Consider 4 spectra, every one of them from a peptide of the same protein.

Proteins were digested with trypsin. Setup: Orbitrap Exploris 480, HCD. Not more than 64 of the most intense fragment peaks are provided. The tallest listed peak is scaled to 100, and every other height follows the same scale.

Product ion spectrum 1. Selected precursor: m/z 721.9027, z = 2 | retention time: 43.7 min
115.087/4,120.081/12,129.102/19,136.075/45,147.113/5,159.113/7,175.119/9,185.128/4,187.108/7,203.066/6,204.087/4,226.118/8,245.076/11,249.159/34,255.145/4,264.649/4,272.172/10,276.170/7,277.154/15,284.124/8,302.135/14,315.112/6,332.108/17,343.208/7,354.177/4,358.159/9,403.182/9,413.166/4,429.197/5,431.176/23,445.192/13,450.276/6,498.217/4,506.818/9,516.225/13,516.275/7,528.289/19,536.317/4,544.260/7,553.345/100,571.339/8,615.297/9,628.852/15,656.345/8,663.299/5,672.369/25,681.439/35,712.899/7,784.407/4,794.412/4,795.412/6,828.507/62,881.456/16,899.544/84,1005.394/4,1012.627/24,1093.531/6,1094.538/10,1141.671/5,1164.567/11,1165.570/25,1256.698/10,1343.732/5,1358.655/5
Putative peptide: VSDELAFKPIAPR (confident, 99%)
Peak assignments: 175.119 (y1), 272.172 (y2), 343.208 (y3), 553.345 (y5), 681.439 (y6), 828.507 (y7), 899.544 (y8), 450.276 (y8 2+), 1012.627 (y9), 506.818 (y9 2+), 1141.671 (y10), 571.339 (y10 2+), 1256.698 (y11), 628.852 (y11 2+), 1343.732 (y12), 672.369 (y12 2+), 187.108 (b2), 302.135 (b3), 431.176 (b4), 544.260 (b5), 615.297 (b6), 255.145 (y2-NH3), 536.317 (y5-NH3), 284.124 (b3-H2O), 413.166 (b4-H2O), 159.113 (a2), 403.182 (a4), 712.899 (precursor-H2O 2+), 185.128 (int LA), 203.066 (int SD), 245.076 (int DE), 276.170 (int FK), 332.108 (int SDE), 358.159 (int DEL), 429.197 (int DELA), 445.192 (int SDEL), 120.081 (immonium F)

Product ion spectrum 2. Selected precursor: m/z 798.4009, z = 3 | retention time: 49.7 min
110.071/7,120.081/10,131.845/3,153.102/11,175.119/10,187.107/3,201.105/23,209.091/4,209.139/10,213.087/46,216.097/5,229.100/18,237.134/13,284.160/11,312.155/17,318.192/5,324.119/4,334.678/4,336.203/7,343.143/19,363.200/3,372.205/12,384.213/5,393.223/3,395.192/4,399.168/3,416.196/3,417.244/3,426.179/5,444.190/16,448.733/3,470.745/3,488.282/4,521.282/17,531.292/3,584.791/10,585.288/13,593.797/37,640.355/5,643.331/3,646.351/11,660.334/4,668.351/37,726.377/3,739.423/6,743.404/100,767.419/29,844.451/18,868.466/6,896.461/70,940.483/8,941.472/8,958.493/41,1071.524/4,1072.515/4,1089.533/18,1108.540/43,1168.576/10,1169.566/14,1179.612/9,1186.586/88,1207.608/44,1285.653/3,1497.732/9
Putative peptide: HVVGQFVEPDVPMNTPGTALER (confident, 99%)
Peak assignments: 175.119 (y1), 417.244 (y3), 488.282 (y4), 646.351 (y6), 743.404 (y7), 372.205 (y7 2+), 844.451 (y8), 958.493 (y9), 1089.533 (y10), 1186.586 (y11), 593.797 (y11 2+), 1285.653 (y12), 643.331 (y12 2+), 1497.732 (y14), 237.134 (b2), 336.203 (b3), 393.223 (b4), 521.282 (b5), 668.351 (b6), 334.678 (b6 2+), 767.419 (b7), 384.213 (b7 2+), 896.461 (b8), 448.733 (b8 2+), 1108.540 (b10), 1207.608 (b11), 726.377 (y7-NH3), 363.200 (y7-H2O 2+), 940.483 (y9-H2O), 941.472 (y9-NH3), 470.745 (y9-H2O 2+), 1071.524 (y10-H2O), 1072.515 (y10-NH3), 1168.576 (y11-H2O), 1169.566 (y11-NH3), 584.791 (y11-H2O 2+), 585.288 (y11-NH3 2+), 318.192 (b3-H2O), 209.139 (a2), 640.355 (a6), 739.423 (a7), 868.466 (a8), 1179.612 (a11), 201.105 (int PM-CO), 213.087 (int PD), 216.097 (int NT), 229.100 (int PM), 312.155 (int PDV), 343.143 (int PMN), 444.190 (int PMNT), 110.071 (immonium H), 120.081 (immonium F)

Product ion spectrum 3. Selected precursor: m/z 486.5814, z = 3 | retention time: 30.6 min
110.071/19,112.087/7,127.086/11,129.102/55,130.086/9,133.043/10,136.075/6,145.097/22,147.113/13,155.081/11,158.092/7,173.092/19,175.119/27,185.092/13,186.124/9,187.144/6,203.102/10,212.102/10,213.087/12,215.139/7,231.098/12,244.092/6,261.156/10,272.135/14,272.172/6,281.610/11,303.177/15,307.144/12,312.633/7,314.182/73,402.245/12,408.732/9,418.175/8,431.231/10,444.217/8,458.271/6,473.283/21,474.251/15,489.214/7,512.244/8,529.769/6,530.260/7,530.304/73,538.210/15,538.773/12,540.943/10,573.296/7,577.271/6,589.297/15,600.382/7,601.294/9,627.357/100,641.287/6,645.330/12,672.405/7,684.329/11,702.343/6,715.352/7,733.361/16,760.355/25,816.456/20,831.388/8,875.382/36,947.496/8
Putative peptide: ATGKNETEPGGLGAR (confident, 99%)
Peak assignments: 175.119 (y1), 303.177 (y3), 473.283 (y5), 530.304 (y6), 627.357 (y7), 314.182 (y7 2+), 173.092 (b2), 601.294 (b6), 702.343 (b7), 831.388 (b8), 158.092 (y1-NH3), 155.081 (b2-H2O), 212.102 (b3-H2O), 684.329 (b7-H2O), 145.097 (a2), 573.296 (a6), 186.124 (int GK), 203.102 (int ET-CO), 213.087 (int ET-H2O), 231.098 (int ET), 244.092 (int NE), 112.087 (immonium R-NH3)

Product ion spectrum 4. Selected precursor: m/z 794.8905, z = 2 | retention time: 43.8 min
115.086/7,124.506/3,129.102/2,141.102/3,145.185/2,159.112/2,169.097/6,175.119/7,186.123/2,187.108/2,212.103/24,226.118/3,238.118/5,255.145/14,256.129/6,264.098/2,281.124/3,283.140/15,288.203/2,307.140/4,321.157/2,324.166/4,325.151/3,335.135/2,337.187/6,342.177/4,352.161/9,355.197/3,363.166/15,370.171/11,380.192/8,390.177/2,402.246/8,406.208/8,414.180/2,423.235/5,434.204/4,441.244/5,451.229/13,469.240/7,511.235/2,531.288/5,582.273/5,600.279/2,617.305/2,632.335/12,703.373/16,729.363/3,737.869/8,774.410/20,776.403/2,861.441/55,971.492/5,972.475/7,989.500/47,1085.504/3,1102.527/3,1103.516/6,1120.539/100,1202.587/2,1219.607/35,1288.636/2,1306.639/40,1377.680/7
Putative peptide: GGPASVMQSAATENLR (confident, 99%)
Peak assignments: 175.119 (y1), 288.203 (y2), 402.246 (y3), 531.288 (y4), 632.335 (y5), 703.373 (y6), 774.410 (y7), 861.441 (y8), 989.500 (y9), 1120.539 (y10), 1219.607 (y11), 1306.639 (y12), 1377.680 (y13), 737.869 (y14 2+), 212.103 (b3), 283.140 (b4), 370.171 (b5), 469.240 (b6), 600.279 (b7), 971.492 (y9-H2O), 972.475 (y9-NH3), 1102.527 (y10-H2O), 1103.516 (y10-NH3), 1202.587 (y11-NH3), 1288.636 (y12-H2O), 352.161 (b5-H2O), 451.229 (b6-H2O), 582.273 (b7-H2O), 255.145 (a4), 342.177 (a5), 441.244 (a6), 141.102 (int PA-CO), 159.112 (int SV-CO), 169.097 (int PA), 187.108 (int SV), 226.118 (int GPA), 238.118 (int PAS-H2O), 256.129 (int PAS), 355.197 (int PASV)

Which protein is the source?
SMP domain-containing protein (LOC100809281, I1L849, Glycine max).

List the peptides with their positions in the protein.
VSDELAFKPIAPR (24-36), GGPASVMQSAATENLR (55-70), HVVGQFVEPDVPMNTPGTALER (108-129), ATGKNETEPGGLGAR (166-180).

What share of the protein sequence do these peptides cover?
25% coverage, from 66 of 262 residues.